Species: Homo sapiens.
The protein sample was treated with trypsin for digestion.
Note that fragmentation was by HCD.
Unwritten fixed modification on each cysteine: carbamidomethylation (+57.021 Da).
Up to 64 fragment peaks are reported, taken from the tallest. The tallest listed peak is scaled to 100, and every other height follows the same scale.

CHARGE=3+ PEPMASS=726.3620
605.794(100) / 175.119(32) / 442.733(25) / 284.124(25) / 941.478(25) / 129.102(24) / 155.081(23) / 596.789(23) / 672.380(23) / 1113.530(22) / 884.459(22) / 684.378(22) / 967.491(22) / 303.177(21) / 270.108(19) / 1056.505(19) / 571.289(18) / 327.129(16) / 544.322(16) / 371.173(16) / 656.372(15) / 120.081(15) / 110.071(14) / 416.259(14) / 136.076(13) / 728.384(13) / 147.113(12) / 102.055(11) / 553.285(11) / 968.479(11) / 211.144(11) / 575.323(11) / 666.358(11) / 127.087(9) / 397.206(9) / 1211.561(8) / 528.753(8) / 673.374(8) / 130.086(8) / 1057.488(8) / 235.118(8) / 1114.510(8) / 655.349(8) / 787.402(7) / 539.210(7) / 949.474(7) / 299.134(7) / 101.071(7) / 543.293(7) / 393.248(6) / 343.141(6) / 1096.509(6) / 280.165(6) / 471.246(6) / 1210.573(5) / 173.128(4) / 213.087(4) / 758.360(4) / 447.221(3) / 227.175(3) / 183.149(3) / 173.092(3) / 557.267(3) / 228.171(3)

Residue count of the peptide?
Residue count: 20.

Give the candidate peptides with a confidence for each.
LPLCSLPGEPGN(+0.98)GPDQQLQR
Reliability: secure

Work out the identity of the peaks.
imm. Q	101.071
imm. E	102.055
int. PG-CO	127.087
int. PG	155.081
y1	175.119
a2	183.149
b2	211.144
int. PD	213.087
int. PGN(+0.98)	270.108
int. PGE	284.124
y2	303.177
int. PGN(+0.98)G	327.129
int. PLC	371.173
int. LPGE	397.206
y3	416.259
y7++	442.733
y8++	471.246
y9++	528.753
int. PGN(+0.98)GPD	539.210
a5	543.293
y4	544.322
b5-H2O	553.285
y10++	557.267
b5	571.289
y11-H2O++	596.789
y11++	605.794
y5-NH3	655.349
b6-H2O	666.358
y5	672.380
b6	684.378
y6	787.402
y7	884.459
y8	941.478
b9-H2O	949.474
b9	967.491
y9	1056.505
y10-NH3	1096.509
y10	1113.530
y11	1210.573

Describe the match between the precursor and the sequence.
The error is +2.7 ppm, given a calculated m/z of 726.3600.